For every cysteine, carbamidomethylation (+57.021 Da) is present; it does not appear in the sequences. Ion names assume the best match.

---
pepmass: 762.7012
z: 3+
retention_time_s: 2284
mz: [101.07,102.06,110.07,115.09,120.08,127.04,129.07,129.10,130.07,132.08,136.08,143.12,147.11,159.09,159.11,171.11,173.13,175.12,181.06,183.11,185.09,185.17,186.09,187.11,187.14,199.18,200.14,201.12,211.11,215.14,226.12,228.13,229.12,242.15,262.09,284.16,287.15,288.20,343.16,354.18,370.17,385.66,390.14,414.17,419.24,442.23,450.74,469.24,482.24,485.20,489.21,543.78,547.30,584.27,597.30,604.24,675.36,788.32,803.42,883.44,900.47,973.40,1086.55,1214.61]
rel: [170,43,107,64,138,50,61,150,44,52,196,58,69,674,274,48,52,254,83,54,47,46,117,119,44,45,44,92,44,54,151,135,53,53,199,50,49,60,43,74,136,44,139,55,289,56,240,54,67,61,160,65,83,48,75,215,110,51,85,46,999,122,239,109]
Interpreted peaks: 175.12 (y1 +R) | 419.24 (y3 +PF) | 547.30 (y4 +Q) | 675.36 (y5 +Q) | 803.42 (y6 +Q) | 900.47 (y7 +P) | 450.74 (y7++) | 1086.55 (y8 +W) | 543.78 (y8++) | 1214.61 (y9 +Q) | 262.09 (b2 +NM[Oxidation]) | 390.14 (b3 +Q) | 489.21 (b4 +V) | 604.24 (b5 +D) | 788.32 (b7 +PS) | 973.40 (b9 +GQ) | 883.44 (y7-NH3) | 442.23 (y7-NH3++) | 185.09 (internal PS) | 186.09 (internal GQ) | 200.14 (internal QV-CO) | 226.12 (internal PQ) | 228.13 (internal QV) | 343.16 (internal QVD) | 354.18 (internal PQQ) | 370.17 (internal PSGQ) | 469.24 (internal PSGQV) | 482.24 (internal PQQQ) | 597.30 (internal PSGQVQ) | 101.07 (Q immonium) | 120.08 (F immonium) | 159.09 (W immonium)
Potential peptides: {"NM[Oxidation]QVDPSGQVQWPQQQPFR": 0.99}
Monoisotopic mass: 2285.0647 Da | Precursor error: +7.4 ppm | Precursor neutral mass: 2285.082 Da | Peptide ends: one end was not made by the enzyme | Order taken from the database: N1-M2, P6-S7, G8-Q9, P17-F18

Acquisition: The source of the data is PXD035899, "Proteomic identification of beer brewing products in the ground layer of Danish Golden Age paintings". Palaeoproteomic analysis of the ground layer of canvas paintings from the Danish Golden Age, to identify the protein-based materials used. Samples from ten paintings were digested and measured by LC-MS/MS alongside laboratory blanks, and the data were also processed with a metabolomics workflow. Recorded for this sample: material: painting ground layer (canvas). Proteins were digested with trypsin. Instrument = Q Exactive HF; fragmentation = HCD.